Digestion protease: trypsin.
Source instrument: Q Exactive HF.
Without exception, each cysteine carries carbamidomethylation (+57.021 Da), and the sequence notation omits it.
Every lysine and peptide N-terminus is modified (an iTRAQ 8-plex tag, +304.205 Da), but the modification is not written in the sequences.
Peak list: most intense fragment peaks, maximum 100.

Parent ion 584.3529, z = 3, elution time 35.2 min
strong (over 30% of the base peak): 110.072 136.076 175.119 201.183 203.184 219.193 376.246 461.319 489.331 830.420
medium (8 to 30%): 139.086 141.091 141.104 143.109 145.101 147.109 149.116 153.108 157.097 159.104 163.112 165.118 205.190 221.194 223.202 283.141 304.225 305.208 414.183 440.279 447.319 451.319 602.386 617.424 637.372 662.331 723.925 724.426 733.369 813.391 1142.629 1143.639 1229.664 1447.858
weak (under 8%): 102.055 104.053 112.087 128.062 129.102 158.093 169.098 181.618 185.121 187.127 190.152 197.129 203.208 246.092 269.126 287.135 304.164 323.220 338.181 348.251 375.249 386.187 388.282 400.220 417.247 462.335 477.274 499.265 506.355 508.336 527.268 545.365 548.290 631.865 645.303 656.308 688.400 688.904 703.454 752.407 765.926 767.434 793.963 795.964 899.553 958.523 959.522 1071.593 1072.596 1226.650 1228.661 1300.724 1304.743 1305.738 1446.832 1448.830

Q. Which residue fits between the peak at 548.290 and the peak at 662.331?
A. With a residue mass of 114.043, asparagine (N) matches the gap of 114.041.

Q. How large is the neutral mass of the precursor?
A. 1750.037 Da; that is (m/z − 1.00728) times 3.

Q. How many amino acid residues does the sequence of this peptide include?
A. 10 residues.

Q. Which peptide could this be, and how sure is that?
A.
1) ALKPANMLER | 0.99

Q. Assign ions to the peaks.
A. 830.42 y7 | 376.25 b1 | 175.12 y1 | 461.32 b3^2+ | 489.33 b2 | 283.14 int. PAN | 813.39 y7-NH3 | 602.39 b6^2+ | 662.33 y5 | 733.37 y6 | 414.18 int. PANM | 112.09 Imm-R-NH3 | 631.87 y8^2+ | 348.25 a1 | 158.09 y1-NH3 | 548.29 y4 | 304.16 y2 | 102.06 Imm-E | 104.05 Imm-M | 688.90 y9^2+ iso1 | 545.37 b5^2+ | 688.40 y9^2+ | 400.22 y3-NH3 | 527.27 int. PANML | 645.30 y5-NH3 | 656.31 int. PANMLE | 287.14 y2-NH3 | 417.25 y3

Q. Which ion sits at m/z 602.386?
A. The ion b6^2+ accounts for m/z 602.386: the first 6 residues (ALKPAN), charge 2+.

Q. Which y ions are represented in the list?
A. y1, y2, y3, y4, y5, y6, y7, y8 and y9.

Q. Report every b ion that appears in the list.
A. b1, b2, b3, b5 and b6.